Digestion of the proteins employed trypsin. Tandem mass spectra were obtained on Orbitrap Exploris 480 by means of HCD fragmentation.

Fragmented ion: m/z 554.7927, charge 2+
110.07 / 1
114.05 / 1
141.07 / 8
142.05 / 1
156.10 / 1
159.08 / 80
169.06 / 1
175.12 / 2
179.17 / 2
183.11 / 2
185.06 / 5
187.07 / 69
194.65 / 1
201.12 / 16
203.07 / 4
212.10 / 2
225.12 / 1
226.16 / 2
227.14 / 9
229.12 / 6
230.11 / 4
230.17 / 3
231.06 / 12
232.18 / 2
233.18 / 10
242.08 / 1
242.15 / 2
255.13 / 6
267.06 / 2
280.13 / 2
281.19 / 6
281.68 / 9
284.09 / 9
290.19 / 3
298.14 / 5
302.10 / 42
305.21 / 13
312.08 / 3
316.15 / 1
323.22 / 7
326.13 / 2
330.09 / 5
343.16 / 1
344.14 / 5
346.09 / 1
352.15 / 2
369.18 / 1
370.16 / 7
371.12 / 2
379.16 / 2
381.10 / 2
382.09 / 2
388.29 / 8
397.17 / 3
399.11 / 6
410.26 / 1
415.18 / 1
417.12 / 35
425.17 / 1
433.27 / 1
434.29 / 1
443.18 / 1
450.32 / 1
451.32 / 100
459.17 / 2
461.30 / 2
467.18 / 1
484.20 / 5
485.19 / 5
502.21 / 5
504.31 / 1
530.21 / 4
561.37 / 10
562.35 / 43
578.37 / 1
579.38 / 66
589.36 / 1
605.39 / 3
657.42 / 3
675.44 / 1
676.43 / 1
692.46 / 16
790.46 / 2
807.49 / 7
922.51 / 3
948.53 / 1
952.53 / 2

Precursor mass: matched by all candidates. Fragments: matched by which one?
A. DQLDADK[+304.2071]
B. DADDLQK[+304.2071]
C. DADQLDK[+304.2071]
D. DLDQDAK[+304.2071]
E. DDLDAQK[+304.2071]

Chosen: B (DADDLQK[+304.2071]). A count of matched b and y ions gives 1 for A, 9 for B, 5 for C, 3 for D and 6 for E.

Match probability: 95%
Explained peaks: 159.08 is a2; 169.06 is b2-H2O; 187.07 is b2; 201.12 is int. DL-CO; 203.07 is int. DD-CO; 229.12 is int. DL; 231.06 is int. DD; 242.15 is int. LQ; 284.09 is b3-H2O; 302.10 is b3; 305.21 is whole tag; 344.14 is int. DDL; 399.11 is b4-H2O; 415.18 is int. ADDL; 417.12 is b4; 434.29 is y1-NH3; 451.32 is y1; 502.21 is a5; 530.21 is b5; 561.37 is y2-H2O; 562.35 is y2-NH3; 579.38 is y2; 675.44 is y3-NH3; 692.46 is y3; 790.46 is y4-NH3; 807.49 is y4; 922.51 is y5